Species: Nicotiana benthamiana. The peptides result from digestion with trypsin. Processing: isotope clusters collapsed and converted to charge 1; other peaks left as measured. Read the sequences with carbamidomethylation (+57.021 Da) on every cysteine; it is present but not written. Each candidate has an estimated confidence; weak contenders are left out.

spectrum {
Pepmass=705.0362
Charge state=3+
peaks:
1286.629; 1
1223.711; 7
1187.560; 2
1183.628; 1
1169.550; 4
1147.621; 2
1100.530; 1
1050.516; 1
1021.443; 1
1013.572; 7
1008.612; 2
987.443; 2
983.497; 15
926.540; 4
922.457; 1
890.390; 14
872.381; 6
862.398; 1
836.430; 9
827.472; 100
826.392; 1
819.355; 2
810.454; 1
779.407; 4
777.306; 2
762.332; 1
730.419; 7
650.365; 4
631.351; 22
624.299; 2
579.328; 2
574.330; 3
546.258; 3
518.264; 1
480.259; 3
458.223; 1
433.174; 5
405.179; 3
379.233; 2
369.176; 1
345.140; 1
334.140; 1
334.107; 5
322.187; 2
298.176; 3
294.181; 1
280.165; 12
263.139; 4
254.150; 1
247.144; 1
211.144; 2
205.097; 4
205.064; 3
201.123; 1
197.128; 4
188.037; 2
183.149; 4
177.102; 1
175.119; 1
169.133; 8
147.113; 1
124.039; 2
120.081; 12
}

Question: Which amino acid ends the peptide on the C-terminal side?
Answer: R, arginine.

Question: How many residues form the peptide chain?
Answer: 22 residues in total.

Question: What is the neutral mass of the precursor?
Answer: That works out to 2112.087 Da: (m/z − 1.00728) × 3.

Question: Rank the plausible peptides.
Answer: GM[Oxidation]EVIDTGAPISVPVGGATLGR (99%)

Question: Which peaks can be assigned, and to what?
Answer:
y1 +R: 175.12
y6: 574.33
y7 +G: 631.35
y8 +V: 730.42
y9 +P: 827.47
y10 +V: 926.54
y11 +S: 1013.57
y13 +PI: 1223.71
b2 +GM[Oxidation]: 205.06
b3 +E: 334.11
b4 +V: 433.17
b5 +I: 546.26
b7 +DT: 762.33
b8 +G: 819.36
b9 +A: 890.39
b10 +P: 987.44
b11 +I: 1100.53
b12 +S: 1187.56
b13 +V: 1286.63
b4-CH4SO: 369.18
b9-CH4SO: 826.39
b9-H2O: 872.38
b12-H2O: 1169.55
a4: 405.18
a5: 518.26
a9: 862.40
int VP-CO: 169.13
int PI-CO: 183.15
int VP: 197.13
int IS: 201.12
int PI: 211.14
int PVG: 254.15
int PIS-H2O: 280.17
int PIS: 298.18
int DTGA: 345.14